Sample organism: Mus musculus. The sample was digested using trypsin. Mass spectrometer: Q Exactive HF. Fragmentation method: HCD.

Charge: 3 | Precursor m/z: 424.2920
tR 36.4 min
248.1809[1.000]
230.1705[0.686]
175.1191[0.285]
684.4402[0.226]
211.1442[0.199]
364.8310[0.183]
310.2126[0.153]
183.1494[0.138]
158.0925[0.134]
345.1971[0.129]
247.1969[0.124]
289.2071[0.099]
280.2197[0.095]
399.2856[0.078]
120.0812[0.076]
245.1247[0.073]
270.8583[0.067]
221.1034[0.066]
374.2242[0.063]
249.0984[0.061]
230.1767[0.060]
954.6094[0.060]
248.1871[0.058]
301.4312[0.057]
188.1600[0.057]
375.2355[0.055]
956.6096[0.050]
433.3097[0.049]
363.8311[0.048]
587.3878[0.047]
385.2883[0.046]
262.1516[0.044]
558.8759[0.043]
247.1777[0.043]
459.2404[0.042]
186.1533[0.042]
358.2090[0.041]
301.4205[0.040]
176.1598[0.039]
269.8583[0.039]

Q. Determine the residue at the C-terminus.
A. That is arginine (R).

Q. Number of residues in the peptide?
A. A total of 7 residues.

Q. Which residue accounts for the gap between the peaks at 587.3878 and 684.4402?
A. The gap amounts to 97.0524; the matching residue is proline (P) at residue mass 97.0528.

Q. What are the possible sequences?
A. {"(+229.16)-K(+229.16)PLVLSR": 0.99}

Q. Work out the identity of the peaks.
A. 230.17 = cleaved tag; 175.12 = y1; 684.44 = y6; 310.21 = int(PLV); 158.09 = y1-NH3; 399.29 = b3^2; 245.12 = y2-NH3; 375.24 = y3; 587.39 = y5; 262.15 = y2; 358.21 = y3-NH3

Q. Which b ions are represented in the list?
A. b3.

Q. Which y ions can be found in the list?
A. y1, y2, y3, y5 and y6.

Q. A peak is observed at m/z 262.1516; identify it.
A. The annotation at m/z 262.1516 is y2, which stands for the last 2 residues (SR), charge 1+.

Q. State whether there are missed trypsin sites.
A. None.